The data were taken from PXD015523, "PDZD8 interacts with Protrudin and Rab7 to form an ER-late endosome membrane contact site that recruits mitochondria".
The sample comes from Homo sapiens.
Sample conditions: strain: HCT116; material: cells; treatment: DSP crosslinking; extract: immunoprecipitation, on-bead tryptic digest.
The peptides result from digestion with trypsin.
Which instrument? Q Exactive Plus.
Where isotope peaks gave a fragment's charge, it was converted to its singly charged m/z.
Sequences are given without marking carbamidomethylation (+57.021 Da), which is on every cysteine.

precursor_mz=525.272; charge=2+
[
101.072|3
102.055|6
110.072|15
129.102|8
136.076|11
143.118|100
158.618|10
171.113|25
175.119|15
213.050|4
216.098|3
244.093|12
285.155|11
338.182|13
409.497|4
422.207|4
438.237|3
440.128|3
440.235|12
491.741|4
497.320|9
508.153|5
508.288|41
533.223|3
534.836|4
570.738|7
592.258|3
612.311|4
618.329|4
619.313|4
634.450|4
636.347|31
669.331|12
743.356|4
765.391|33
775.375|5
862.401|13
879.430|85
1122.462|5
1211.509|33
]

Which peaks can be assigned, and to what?
y1 175.119, y2 338.182, y4 508.288, y5 636.347, y6 765.391, y7 879.430, b2 171.113, b3 285.155, y5-NH3 619.313, y7-NH3 862.401, a2 143.118, int NE-CO 216.098, int NE 244.093, immonium Q 101.072, immonium E 102.055, immonium Y 136.076

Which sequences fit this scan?
GINEQGLYR
Probability: 99%
Runners-up: none in contention

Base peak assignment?
The signal at m/z 143.118 corresponds to a2, namely the first 2 residues (GI), charge 1+, minus CO.